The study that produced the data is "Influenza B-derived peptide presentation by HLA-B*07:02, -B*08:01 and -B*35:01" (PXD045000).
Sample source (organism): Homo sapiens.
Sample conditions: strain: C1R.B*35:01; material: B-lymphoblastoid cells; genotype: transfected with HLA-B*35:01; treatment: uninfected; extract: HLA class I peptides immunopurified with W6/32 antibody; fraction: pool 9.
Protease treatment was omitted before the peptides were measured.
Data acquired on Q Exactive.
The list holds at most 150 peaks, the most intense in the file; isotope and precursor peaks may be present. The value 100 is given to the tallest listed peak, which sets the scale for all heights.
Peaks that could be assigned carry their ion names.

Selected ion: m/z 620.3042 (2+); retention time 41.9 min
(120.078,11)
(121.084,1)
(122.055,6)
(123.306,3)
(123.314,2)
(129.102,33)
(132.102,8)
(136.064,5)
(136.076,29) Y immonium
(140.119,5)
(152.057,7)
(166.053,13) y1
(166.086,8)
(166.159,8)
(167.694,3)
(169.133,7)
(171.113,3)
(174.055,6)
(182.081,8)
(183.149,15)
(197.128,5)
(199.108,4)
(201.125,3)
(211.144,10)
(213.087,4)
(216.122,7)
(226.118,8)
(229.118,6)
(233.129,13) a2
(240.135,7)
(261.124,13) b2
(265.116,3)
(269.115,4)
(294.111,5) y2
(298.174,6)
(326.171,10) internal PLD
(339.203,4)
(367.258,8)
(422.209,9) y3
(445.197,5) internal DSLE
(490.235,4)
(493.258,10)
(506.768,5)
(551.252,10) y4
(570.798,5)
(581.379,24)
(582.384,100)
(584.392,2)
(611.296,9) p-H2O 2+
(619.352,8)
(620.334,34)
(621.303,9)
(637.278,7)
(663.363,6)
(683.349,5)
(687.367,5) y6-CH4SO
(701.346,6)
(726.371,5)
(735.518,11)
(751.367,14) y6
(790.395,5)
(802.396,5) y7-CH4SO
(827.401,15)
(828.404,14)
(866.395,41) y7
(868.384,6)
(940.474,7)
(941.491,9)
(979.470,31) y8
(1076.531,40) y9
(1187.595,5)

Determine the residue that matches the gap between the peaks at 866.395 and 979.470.
Here the gap is 113.075, a match for leucine or isoleucine (L/I) with its residue mass of 113.084.

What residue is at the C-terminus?
M, that is, methionine.

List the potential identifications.
YPLDSLEKQM(ox) - 0.99

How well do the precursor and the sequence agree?
The calculated m/z comes out at 620.2999, for an error of +6.9 ppm.

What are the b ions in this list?
b2.